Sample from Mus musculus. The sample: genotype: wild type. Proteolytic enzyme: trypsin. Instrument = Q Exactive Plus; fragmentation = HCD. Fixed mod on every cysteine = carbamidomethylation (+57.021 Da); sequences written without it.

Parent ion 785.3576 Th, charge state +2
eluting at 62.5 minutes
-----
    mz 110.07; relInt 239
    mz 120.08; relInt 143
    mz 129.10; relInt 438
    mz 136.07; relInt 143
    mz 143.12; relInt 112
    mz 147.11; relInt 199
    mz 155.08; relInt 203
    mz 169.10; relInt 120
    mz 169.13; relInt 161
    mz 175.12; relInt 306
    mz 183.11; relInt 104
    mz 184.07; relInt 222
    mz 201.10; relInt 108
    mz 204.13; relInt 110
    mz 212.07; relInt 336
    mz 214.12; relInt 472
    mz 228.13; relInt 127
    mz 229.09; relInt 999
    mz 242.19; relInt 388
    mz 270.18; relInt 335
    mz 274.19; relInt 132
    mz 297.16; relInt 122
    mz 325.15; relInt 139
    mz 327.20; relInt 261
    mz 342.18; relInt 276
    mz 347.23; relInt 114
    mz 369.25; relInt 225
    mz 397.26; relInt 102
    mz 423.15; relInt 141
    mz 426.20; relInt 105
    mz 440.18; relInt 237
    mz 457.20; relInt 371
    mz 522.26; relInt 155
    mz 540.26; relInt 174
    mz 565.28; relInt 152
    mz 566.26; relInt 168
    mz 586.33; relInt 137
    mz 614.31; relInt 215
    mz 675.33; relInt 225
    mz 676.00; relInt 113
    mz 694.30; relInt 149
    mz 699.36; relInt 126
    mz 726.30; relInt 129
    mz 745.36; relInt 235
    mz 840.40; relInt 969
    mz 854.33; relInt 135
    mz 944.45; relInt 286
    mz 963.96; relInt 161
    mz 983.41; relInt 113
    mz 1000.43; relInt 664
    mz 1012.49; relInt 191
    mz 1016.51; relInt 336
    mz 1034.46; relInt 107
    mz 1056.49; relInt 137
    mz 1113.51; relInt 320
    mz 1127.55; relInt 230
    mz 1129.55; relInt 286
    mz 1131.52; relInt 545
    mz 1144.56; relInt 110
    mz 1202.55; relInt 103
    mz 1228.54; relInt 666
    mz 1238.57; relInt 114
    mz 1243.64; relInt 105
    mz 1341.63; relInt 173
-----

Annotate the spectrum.
229.09 = b2; 840.40 = y7; 1228.54 = y10; 1000.43 = y8; 129.10 = y1-H2O; 242.19 = y2-H2O; 457.20 = b4; 212.07 = b2-NH3; 1113.51 = y9; 342.18 = b3; 110.07 = immonium H; 440.18 = b4-NH3; 614.31 = y5; 147.11 = y1; 1341.63 = y11; 694.30 = int PECGHL; 325.15 = b3-NH3; 228.13 = int NI; 983.41 = y8-NH3; 201.10 = a2; 397.26 = y3

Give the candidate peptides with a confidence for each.
NNIDICPECGHLK
Confidence: 99%
Runners-up: none

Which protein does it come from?
Large ribosomal subunit protein bL32m (Mrpl32, Q9DCI9), residues 104 to 116.

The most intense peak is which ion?
The peak at m/z 229.09 comes from b2, that is, the first 2 residues (NN), charge 1+.